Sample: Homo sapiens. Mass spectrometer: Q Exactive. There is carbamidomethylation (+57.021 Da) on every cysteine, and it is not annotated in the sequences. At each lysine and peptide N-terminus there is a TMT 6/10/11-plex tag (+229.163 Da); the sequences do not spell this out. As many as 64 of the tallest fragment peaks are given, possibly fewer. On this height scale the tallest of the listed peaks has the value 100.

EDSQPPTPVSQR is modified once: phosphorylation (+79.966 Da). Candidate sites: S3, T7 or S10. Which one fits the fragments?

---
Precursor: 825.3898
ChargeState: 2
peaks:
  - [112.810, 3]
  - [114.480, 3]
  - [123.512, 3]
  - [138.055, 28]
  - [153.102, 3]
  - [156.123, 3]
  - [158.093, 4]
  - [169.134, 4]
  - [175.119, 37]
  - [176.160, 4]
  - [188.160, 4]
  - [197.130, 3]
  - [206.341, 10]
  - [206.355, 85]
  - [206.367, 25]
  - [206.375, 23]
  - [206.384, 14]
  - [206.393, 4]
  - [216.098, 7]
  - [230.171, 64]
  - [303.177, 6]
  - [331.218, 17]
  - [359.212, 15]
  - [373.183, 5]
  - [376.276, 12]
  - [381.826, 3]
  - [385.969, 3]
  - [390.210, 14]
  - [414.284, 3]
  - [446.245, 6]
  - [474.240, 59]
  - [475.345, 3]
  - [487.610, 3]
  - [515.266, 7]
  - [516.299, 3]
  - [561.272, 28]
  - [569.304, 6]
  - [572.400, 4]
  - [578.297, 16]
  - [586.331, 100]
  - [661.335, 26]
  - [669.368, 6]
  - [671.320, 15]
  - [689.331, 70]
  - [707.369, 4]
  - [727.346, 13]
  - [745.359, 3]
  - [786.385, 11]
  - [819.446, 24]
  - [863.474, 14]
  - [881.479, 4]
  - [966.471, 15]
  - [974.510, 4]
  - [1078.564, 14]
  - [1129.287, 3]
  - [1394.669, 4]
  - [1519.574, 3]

With the modification at T7, the peptide reads EDSQPPT(+79.97)PVSQR. Judged by y3 at 390.210 and y5 at 586.331, the fit is to T7 and not to S10. On the basis of b3 at 561.272, b4 at 689.331 and b5 at 786.385, the site that fits is T7, not S3.

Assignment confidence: 99%
Assignments:
y1-NH3: 158.093
internal PV-CO: 169.134
y1: 175.119
internal PV: 197.130
internal SQ: 216.098
whole tag: 230.171
y2: 303.177
a1: 331.218
b1: 359.212
y3-NH3: 373.183
y3: 390.210
a2: 446.245
b2: 474.240
b3: 561.272
y5-NH3: 569.304
y5: 586.331
a4: 661.335
y6-H3PO4: 669.368
b4-H2O: 671.320
b4: 689.331
b5: 786.385
y8-H3PO4: 863.474
b7-H3PO4: 966.471
y10-H3PO4: 1078.564